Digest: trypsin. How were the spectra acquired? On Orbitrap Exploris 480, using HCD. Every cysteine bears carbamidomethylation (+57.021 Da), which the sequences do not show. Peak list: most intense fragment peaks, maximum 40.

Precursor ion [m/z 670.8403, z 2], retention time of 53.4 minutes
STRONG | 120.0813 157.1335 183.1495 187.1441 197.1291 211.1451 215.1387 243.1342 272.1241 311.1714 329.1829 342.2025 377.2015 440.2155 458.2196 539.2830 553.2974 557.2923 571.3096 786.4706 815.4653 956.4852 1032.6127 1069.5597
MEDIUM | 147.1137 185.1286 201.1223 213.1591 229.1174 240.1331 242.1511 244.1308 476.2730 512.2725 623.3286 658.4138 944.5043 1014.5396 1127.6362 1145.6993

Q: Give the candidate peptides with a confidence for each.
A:
1. DGVIADFFVTEK (high, 99%)

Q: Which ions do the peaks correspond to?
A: y_1 147.1137 | y_3 377.2015 | y_4 476.2730 | y_8 956.4852 | y_9 1069.5597 | b_3 272.1241 | a_3 244.1308 | imm. F 120.0813
Probably co-isolated: VPLFVQIGEVIK (2+), giving b_2 197.1291 | y_6 658.4138 | y_7 786.4706 | y_9 1032.6127 | y_10 1145.6993